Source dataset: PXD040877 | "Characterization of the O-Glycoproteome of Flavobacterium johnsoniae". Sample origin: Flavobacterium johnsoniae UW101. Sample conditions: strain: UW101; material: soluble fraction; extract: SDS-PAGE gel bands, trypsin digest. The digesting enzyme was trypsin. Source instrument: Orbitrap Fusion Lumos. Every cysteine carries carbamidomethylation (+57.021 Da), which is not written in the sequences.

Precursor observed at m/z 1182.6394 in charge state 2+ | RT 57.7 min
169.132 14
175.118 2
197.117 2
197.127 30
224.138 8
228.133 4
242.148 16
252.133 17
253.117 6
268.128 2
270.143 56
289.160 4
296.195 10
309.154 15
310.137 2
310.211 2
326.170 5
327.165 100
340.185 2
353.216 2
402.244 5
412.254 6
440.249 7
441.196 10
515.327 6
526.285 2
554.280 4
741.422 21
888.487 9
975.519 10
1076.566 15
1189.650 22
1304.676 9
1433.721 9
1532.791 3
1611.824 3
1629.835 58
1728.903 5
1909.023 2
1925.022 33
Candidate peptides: {"[Acetyl]-NLGIPVVPVEDITSFPEILGGR": "75%", "something unlisted": "25%"}
Precursor neutral mass: 2363.264 Da
Peak labels: y1 (175.118); y3 (289.160); y4 (402.244); y5 (515.327); y7 (741.422); y8 (888.487); y9 (975.519); y10 (1076.566); y11 (1189.650); y12 (1304.676); y13 (1433.721); y14 (1532.791); y15 (1629.835); y16 (1728.903); y18 (1925.022); b2 (270.143); b3 (327.165); b4 (440.249); y15-H2O (1611.824); b2-H2O (252.133); b2-NH3 (253.117); b3-H2O (309.154); b3-NH3 (310.137); a2 (242.148); a4 (412.254); PV-CO internal (169.132); PV internal (197.127); LGG internal (228.133); PVV internal (296.195); IPV internal (310.211); PVE internal (326.170); PEI internal (340.185); PVED internal (441.196); PVEDI internal (554.280)